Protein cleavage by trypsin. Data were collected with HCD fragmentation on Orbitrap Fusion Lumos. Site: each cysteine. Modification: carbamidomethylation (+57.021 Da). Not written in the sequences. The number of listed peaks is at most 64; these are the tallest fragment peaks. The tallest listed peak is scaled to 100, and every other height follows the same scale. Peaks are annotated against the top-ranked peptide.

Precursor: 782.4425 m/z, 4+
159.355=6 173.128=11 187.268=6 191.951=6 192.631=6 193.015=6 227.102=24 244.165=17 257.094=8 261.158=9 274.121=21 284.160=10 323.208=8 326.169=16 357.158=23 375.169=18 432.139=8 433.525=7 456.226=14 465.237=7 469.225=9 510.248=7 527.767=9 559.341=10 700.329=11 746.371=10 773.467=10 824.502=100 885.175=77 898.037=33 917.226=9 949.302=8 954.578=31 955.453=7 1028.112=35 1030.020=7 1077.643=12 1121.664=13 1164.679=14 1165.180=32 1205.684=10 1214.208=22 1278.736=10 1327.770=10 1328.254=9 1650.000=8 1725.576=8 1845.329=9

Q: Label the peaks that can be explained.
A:
244.165: y2 +PK
559.341: y5 +TLT
773.467: y7 +TI
824.502: y15++
898.037: y16++ +F
954.578: y17++ +I
1028.112: y18++ +F
1077.643: y19++ +V
1164.679: y21++ +SS
1214.208: y22++ +V
1278.736: y23++ +E
885.175: y24+++ +P
274.121: b2 +IC
375.169: b3 +T
700.329: b6 +VPE
357.158: b3-H2O
456.226: b4-H2O
955.453: b9-H2O
227.102: internal PE
261.158: internal FI
323.208: internal PPK
326.169: internal VPE
1165.180: y21++ isotope

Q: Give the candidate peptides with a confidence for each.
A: ICTVPEVSSVFIFPPKPKDVLTITLTPK 99%

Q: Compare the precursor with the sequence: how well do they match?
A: The m/z should be 782.4435 in theory, so the error is -1.3 ppm.

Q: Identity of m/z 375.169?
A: m/z 375.169: b3, the first 3 residues (ICT), charge 1+.